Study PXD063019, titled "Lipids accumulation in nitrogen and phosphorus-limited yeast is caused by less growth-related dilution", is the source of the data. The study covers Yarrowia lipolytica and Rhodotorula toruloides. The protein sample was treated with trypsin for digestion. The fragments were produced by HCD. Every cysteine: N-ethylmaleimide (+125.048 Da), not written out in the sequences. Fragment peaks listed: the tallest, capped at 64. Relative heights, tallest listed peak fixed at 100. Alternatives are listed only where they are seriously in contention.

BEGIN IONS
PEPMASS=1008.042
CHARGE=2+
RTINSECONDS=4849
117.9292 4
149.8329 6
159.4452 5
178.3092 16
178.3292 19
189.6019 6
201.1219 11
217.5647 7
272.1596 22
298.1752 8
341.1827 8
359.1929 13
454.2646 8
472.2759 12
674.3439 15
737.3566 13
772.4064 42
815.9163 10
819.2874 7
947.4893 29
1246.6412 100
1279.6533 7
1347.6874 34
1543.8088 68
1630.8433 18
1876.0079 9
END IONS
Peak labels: 737.36 (y7), 947.49 (y9 +PL), 1246.64 (y12 +PTT), 1347.69 (y13 +T), 674.34 (y13^2), 1543.81 (y15 +PV), 772.41 (y15^2), 1630.84 (y16 +S), 815.92 (y16^2), 201.12 (b2 +SL), 272.16 (b3 +A), 472.28 (b5 +LS), 454.26 (b5-18), 298.18 (int. LSP)
Interpretation: SLALSPVTPTTPLPFSSGSR (prob. 0.90)
Modifications: none
Theoretical neutral mass: 2014.0735 Da
Explained intensity: 79%
Neutral mass: 2014.069 Da
Cleavage: one end was not made by the enzyme
Residues the ladder does not order: S1-L2, P6-V7, P9-T11, P12-L13, P14-R20